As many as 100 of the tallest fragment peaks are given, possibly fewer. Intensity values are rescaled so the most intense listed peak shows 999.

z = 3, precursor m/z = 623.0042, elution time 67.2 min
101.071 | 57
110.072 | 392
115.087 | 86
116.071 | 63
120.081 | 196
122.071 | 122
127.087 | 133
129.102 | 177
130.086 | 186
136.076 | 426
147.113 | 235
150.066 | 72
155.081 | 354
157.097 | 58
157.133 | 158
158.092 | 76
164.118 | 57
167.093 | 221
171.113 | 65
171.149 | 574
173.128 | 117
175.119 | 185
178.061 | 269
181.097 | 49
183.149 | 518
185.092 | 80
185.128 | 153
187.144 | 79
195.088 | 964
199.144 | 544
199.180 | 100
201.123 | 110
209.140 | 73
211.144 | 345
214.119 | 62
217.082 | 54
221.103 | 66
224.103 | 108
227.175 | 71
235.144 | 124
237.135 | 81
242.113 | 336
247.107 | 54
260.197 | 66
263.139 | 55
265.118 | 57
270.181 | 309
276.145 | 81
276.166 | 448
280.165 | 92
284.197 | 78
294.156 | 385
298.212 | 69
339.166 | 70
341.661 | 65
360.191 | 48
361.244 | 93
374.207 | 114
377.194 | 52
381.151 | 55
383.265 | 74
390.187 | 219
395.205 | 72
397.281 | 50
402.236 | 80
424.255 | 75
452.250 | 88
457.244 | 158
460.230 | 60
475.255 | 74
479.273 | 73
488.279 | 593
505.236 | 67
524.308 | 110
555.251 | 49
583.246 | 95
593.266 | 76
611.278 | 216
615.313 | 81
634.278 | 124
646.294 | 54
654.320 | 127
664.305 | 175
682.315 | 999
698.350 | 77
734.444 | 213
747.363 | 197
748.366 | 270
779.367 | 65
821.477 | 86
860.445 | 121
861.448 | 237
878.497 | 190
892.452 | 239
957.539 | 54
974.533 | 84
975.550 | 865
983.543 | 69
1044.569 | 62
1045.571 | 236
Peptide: GHVTTDAPIPGSPLYTIK
Reliability: 99%
Precursor error: +1.1 ppm | Matched intensity: 62% | Cleavages seen: 14 of 17 | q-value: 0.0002 | Species: Brugia malayi | Residues whose order the peaks leave open: G1-H2, T5-D6, P13-L14
Peaks accounted for:
- 110.072: immonium H
- 127.087: PG-28 internal
- 129.102: y1-18
- 130.086: y1-17
- 136.076: immonium Y
- 147.113: y1
- 155.081: PG internal
- 157.097: SP-28 internal
- 167.093: a2
- 173.128: VT-28 internal
- 183.149: PI-28 internal
- 185.092: SP internal
- 195.088: b2
- 201.123: VT internal
- 209.140: HV-28 internal
- 211.144: PI internal
- 217.082: TD internal
- 224.103: PGS-18 internal
- 237.135: HV internal
- 242.113: PGS internal
- 247.107: YT-18 internal
- 260.197: y2
- 265.118: YT internal
- 276.145: b3-18
- 294.156: b3
- 339.166: PGSP internal
- 341.661: b7^2
- 361.244: y3
- 374.207: PLY internal
- 377.194: b4-18
- 390.187: b8^2
- 395.205: b4
- 402.236: y7-18^2
- 452.250: PIPGS internal
- 475.255: PLYT internal
- 479.273: y9-18^2
- 488.279: y9^2
- 524.308: y4
- 593.266: b6-18
- 611.278: b6
- 615.313: PGSPLY internal
- 654.320: a7
- 664.305: b7-18
- 682.315: b7
- 734.444: y6
- 779.367: b8
- 821.477: y7
- 878.497: y8
- 892.452: b9
- 957.539: y9-18
- 975.550: y9
Likely also present: VVALLLENDTR (2+), giving y1 175.119, b2 199.144, b3 270.181, y2 276.166, b4 383.265, y4 505.236, y5 634.278, y6 747.363, y7 860.445, y9 1044.569

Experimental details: The sample comes from Brugia malayi. The study maps N-linked glycosylation sites across the proteome of the filarial parasite Brugia malayi at three host stages: adult female worms, adult male worms and microfilariae. Tryptic peptides were deglycosylated with PNGase F in 18O water, either without enrichment (total) or after Fbs1-GYR enrichment of N-glycopeptides. Each stage sample was a pooled lysate analysed in technical triplicate. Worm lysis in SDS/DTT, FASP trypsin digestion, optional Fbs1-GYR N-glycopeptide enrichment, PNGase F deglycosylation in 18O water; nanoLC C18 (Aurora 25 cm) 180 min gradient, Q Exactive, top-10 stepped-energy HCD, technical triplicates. The sample: material: microfilariae; time: microfilariae; treatment: PNGase F deglycosylation in 18O water; extract: total tryptic peptides (no enrichment). Peptides were generated by digestion with trypsin. Measured on Q Exactive (HCD).